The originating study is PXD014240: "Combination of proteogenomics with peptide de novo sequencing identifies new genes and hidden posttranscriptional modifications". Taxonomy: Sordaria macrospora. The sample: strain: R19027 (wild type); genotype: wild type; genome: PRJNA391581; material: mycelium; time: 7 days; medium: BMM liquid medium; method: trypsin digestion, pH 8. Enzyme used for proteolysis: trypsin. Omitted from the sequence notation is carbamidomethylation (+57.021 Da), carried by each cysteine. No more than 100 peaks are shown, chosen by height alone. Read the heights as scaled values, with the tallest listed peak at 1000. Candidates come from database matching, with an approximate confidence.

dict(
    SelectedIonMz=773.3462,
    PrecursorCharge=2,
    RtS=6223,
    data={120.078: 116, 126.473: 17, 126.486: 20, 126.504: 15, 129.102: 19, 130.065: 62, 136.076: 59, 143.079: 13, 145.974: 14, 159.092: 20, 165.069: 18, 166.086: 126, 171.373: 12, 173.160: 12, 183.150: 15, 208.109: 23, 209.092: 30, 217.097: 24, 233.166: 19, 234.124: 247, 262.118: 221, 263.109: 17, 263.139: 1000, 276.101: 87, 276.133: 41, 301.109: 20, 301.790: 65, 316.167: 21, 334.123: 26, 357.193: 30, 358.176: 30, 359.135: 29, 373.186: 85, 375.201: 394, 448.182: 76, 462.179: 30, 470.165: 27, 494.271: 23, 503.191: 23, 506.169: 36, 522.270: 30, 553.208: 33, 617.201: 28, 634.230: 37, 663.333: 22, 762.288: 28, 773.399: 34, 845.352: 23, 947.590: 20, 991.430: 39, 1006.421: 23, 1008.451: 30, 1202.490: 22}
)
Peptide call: NFLFQGDWM(+15.99)QPF, 0.99
Modifications: oxidation on M9; Error: +1.3 ppm; Matched intensity: 73%; Backbone bonds with an ion: 6 of 11; From protein: Carboxypeptidase (SMACR_01911, A0A8S8ZX07); Residues: 438-449; Cleavage: one end was not made by the enzyme
Assignments: imm(W) at 159.092, y1+ at 166.086, a2+ at 234.124, b2+ at 262.118, y2+ at 263.139, internal-M(+15.99)Q at 276.101, internal-FQ at 276.133, internal-WM(+15.99) at 334.123, b3-H2O+ at 357.193, b3-NH3+ at 358.176, internal-GDW at 359.135, y3-H2O+ at 373.186, b3+ at 375.201, internal-FQGD at 448.182, internal-WM(+15.99)Q at 462.179, internal-GDWM(+15.99) at 506.169, b4+ at 522.270, b8-NH3+ at 991.430, b8+ at 1008.451